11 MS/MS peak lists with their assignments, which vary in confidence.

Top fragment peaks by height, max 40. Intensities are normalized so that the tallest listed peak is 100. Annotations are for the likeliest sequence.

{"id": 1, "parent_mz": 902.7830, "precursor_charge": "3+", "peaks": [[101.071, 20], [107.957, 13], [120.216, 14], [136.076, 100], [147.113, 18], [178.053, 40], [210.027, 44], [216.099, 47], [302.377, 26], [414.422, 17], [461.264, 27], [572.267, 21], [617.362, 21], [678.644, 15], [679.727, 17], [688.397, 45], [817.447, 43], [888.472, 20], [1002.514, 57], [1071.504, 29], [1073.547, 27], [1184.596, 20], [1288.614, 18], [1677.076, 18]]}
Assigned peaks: 147.113 -> y1, 461.264 -> y4, 617.362 -> y6, 688.397 -> y7, 817.447 -> y8, 888.472 -> y9, 1002.514 -> y10, 1073.547 -> y11, 572.267 -> b6, 1071.504 -> b11, 1184.596 -> b12, 216.099 -> QS internal, 101.071 -> imm(Q), 136.076 -> imm(Y)
Putative IDs: {"ATN[+0.9840]GQVVGQSQLYASQANAEAGVQSVK": "medium", "ATNGQ[+0.9840]VVGQSQLYASQANAEAGVQSVK": "very low"}
Same sequence; the site is what is uncertain.

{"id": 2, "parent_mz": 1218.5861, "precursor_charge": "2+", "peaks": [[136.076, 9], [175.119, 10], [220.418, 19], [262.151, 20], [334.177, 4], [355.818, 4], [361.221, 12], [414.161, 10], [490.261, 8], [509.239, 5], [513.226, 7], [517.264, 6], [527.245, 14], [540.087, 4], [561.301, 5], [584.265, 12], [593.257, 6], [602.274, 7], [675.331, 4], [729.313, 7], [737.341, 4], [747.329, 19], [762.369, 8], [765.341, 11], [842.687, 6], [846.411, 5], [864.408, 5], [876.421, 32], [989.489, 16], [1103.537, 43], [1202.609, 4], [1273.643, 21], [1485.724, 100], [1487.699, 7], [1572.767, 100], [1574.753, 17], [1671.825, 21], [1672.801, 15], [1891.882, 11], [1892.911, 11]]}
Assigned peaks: 175.119 -> y1, 262.151 -> y2, 361.221 -> y3, 490.261 -> y4, 561.301 -> y5, 675.331 -> y6, 762.369 -> y7, 876.421 -> y8, 989.489 -> y9, 1103.537 -> y10, 1202.609 -> y11, 1273.643 -> y12, 1485.724 -> y14, 1572.767 -> y15, 1671.825 -> y16, 1891.882 -> y18, 602.274 -> b7, 765.341 -> b8, 864.408 -> b9, 414.161 -> b5-H2O, 527.245 -> b6-H2O, 584.265 -> b7-H2O, 747.329 -> b8-H2O, 846.411 -> b9-H2O, 737.341 -> a8, 334.177 -> LGY internal, 136.076 -> imm(Y)
Putative IDs: {"ATN[+0.9840]GSLGYVSPDAVNINSNAEVSR": "fairly high"}
Formula: C101H162N30O40; Theoretical neutral mass: 2435.1565 Da

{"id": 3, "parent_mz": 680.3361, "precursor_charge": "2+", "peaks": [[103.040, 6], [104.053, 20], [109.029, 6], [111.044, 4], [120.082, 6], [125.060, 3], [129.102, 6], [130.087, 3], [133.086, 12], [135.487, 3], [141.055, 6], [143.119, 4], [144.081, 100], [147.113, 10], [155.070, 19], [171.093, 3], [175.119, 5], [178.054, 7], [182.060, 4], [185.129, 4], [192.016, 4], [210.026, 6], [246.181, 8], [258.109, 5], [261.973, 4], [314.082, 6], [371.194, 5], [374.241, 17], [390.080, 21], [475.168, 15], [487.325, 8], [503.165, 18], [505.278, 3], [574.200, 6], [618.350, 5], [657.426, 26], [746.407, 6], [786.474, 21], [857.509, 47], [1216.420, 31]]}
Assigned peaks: 147.113 -> y1, 246.181 -> y2, 374.241 -> y4, 487.325 -> y5, 657.426 -> y7, 786.474 -> y8, 857.509 -> y9, 390.080 -> b3, 503.165 -> b4, 574.200 -> b5, 129.102 -> y1-H2O, 130.087 -> y1-NH3, 475.168 -> a4, 185.129 -> IA internal, 258.109 -> AEG internal, 371.194 -> IAEG internal, 104.053 -> imm(M)
Putative IDs: {"C[+39.9949]DMIAEGIIGAVK": "medium"}

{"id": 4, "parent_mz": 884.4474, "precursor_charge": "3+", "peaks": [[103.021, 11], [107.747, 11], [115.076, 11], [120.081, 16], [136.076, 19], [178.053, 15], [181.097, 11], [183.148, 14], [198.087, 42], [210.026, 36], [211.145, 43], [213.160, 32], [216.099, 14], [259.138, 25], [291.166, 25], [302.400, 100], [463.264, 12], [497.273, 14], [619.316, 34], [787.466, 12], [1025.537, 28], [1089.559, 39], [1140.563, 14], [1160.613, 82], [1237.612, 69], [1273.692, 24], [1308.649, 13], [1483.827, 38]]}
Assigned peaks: 1025.537 -> y9, 1140.563 -> y10, 1237.612 -> y11, 619.316 -> y11(2+), 1308.649 -> y12, 213.160 -> b2, 259.138 -> y2-NH3, 497.273 -> b5-H2O, 136.076 -> imm(Y)
Putative IDs: {"VLSNTTLDDSPTVAPN[+0.9840]GTMLIYATR": "low"}

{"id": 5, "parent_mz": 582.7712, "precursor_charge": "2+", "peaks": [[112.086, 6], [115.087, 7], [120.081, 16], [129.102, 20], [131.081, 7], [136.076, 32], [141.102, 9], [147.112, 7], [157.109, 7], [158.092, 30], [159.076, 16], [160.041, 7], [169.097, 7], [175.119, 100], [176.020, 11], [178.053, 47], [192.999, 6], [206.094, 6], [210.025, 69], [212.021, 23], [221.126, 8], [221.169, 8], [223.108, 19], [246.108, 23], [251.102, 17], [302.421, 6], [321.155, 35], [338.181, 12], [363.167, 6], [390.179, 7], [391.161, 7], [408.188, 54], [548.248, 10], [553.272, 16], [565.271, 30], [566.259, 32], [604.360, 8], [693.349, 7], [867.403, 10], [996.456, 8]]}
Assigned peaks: 175.119 -> y1, 867.403 -> y6, 169.097 -> b2, 157.109 -> y1-H2O, 158.092 -> y1-NH3, 141.102 -> a2, 112.086 -> imm(R-NH3), 120.081 -> imm(F)
Putative IDs: {"APEC[+71.0371]FEIER": "medium"}

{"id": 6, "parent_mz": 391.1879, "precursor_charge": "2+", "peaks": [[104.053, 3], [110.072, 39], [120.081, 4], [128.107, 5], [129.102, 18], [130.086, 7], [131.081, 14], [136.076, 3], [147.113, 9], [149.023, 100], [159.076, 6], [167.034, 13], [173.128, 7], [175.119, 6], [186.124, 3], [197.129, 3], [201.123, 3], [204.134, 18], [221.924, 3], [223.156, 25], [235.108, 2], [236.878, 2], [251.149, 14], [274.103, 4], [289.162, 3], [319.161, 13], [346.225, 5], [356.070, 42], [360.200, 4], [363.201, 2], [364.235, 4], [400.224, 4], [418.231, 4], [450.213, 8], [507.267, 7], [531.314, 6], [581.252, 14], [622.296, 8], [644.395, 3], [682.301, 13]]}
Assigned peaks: 175.119 -> y1, 289.162 -> y3, 360.200 -> y4, 507.267 -> y5, 622.296 -> y6, 159.076 -> b2, 274.103 -> b3, 131.081 -> a2, 120.081 -> imm(F)
Putative IDs: {"SADFAGGR picked at isotope +1": "fairly high"}
Formula: C32H49N11O12; Theoretical neutral mass: 779.3562 Da

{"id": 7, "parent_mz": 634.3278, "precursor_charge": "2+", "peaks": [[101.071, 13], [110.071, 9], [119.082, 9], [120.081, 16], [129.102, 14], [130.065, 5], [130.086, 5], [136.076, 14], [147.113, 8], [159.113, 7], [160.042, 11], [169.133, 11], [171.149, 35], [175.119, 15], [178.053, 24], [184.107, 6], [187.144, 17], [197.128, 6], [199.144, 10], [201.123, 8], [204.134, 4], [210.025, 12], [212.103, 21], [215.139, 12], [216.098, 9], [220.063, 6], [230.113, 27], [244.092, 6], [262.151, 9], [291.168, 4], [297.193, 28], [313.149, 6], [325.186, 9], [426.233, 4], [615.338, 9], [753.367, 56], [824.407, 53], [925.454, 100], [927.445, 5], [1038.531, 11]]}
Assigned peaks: 175.119 -> y1, 262.151 -> y2, 753.367 -> y6, 824.407 -> y7, 925.454 -> y8, 1038.531 -> y9, 230.113 -> b3, 212.103 -> b3-H2O, 325.186 -> b4-H2O, 426.233 -> b5-H2O, 101.071 -> a2, 187.144 -> TI-CO internal, 197.128 -> TI-H2O internal, 201.123 -> LS internal, 215.139 -> TI internal, 120.081 -> imm(F)
Putative IDs: {"AGTITAGC[+71.0371]FLSR": "medium"}

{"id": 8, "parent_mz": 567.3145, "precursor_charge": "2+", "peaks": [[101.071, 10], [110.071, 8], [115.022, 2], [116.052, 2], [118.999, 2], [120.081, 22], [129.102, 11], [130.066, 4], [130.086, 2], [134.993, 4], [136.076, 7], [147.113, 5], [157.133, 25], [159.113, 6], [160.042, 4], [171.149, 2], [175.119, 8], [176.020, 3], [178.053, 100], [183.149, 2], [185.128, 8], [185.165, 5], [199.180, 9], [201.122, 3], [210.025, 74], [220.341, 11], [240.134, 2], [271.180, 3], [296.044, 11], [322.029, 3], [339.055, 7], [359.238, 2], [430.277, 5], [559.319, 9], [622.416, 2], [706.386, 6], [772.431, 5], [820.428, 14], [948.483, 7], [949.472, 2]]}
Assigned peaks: 175.119 -> y1, 359.238 -> y3, 430.277 -> y4, 559.319 -> y5, 706.386 -> y6, 820.428 -> y7, 948.483 -> y8, 185.128 -> b2, 271.180 -> y2-NH3, 157.133 -> a2, 101.071 -> imm(Q), 120.081 -> imm(F)
Putative IDs: {"ALQNFEAALR picked at isotope +1": "fairly high"}
Formula: C50H81N15O15; Theoretical neutral mass: 1131.6037 Da

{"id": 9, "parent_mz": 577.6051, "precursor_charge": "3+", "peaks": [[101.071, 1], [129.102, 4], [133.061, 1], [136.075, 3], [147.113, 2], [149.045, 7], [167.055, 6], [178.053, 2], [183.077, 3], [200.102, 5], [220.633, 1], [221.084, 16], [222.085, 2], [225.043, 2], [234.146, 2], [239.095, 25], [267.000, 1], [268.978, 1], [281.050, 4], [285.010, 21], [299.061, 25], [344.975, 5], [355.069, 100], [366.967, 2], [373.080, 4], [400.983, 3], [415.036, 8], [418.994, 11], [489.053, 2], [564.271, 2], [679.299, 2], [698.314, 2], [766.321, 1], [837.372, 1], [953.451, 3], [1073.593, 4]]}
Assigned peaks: 564.271 -> y6, 679.299 -> y7, 766.321 -> y8, 837.372 -> y9, 698.314 -> b6, 136.075 -> imm(Y)
Putative IDs: {"GYGKEYPVASN[+0.9840]GTSSGR": "fairly high"}
Formula: C73H111N21O28; Theoretical neutral mass: 1729.7907 Da

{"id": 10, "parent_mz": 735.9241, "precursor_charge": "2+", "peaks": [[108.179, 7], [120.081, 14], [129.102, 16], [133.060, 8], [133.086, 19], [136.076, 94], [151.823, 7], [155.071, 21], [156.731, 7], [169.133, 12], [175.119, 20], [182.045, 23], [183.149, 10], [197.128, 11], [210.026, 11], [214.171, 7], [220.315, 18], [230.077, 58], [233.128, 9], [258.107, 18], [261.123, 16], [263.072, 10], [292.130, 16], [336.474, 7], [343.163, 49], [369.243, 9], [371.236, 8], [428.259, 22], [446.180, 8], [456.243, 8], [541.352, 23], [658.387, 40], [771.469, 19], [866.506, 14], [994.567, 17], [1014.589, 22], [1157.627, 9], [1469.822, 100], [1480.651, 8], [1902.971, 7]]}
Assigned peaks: 175.119 -> y1, 658.387 -> y6, 771.469 -> y7, 1014.589 -> y9, 230.077 -> b2, 343.163 -> b3, 456.243 -> b4, 1469.822 -> precursor
Putative IDs: {"DNLLDKLGALLER picked at isotope +1": "high"}
Formula: C64H112N18O21; Theoretical neutral mass: 1468.8249 Da

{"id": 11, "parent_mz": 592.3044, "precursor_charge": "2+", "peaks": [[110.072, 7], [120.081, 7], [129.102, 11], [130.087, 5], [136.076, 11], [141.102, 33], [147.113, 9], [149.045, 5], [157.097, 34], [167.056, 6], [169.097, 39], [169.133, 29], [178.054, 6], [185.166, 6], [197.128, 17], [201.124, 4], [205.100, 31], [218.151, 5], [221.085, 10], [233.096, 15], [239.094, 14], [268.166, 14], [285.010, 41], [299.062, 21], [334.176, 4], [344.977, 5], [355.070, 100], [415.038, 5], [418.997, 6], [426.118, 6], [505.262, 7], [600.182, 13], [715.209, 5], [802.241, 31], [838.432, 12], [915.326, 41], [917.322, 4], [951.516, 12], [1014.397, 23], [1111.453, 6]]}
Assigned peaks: 147.113 -> y1, 218.151 -> y2, 505.262 -> y5, 838.432 -> y8, 951.516 -> y9, 233.096 -> b2, 129.102 -> y1-H2O, 130.087 -> y1-NH3, 201.124 -> y2-NH3, 205.100 -> a2, 136.076 -> imm(Y)
Putative IDs: {"TMLGYIATDAK": "fairly high"}
Formula: C52H86N12O17S; Theoretical neutral mass: 1182.5955 Da; Specificity: one end was not made by the enzyme

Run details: Proteins were cut into peptides with trypsin. Spectrometer: Orbitrap Fusion. Charge deconvolution was applied to those fragments whose charge was readable.